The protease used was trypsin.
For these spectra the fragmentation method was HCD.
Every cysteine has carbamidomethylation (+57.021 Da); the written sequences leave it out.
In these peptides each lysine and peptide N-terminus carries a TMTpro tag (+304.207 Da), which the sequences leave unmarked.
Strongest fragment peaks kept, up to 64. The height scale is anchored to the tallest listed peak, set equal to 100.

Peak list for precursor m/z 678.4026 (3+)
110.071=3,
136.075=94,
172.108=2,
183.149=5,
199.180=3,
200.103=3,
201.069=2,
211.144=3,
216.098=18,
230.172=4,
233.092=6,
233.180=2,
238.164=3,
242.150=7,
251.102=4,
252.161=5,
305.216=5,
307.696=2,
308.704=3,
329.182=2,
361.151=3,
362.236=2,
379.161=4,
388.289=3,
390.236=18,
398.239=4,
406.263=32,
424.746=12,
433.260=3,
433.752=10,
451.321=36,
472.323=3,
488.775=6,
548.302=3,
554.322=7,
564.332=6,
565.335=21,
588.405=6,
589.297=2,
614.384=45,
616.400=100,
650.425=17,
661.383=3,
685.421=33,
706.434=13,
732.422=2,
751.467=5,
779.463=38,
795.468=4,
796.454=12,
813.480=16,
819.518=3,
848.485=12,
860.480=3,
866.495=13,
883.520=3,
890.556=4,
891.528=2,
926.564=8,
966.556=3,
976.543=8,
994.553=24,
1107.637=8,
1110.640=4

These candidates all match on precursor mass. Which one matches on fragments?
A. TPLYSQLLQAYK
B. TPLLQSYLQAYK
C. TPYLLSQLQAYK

A
Matched b and y ion counts: 12 for A, 9 for B and 9 for C.

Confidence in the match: high
Peak assignments: 136.075 is immonium Y; 172.108 is QA-CO internal; 183.149 is PL-CO internal; 200.103 is QA internal; 211.144 is PL internal; 216.098 is SQ internal; 233.092 is YS-H2O internal; 242.150 is QL internal; 251.102 is YS internal; 305.216 is intact tag; 307.696 is y2 2+; 329.182 is SQL internal; 361.151 is YSQ-H2O internal; 379.161 is YSQ internal; 406.263 is b1; 451.321 is y1; 588.405 is a3; 589.297 is PLYSQ internal; 614.384 is y2; 616.400 is b3; 685.421 is y3; 751.467 is a4; 779.463 is b4; 795.468 is y4-H2O; 796.454 is y4-NH3; 813.480 is y4; 848.485 is b5-H2O; 866.495 is b5; 926.564 is y5; 966.556 is a6; 976.543 is b6-H2O; 994.553 is b6; 1107.637 is b7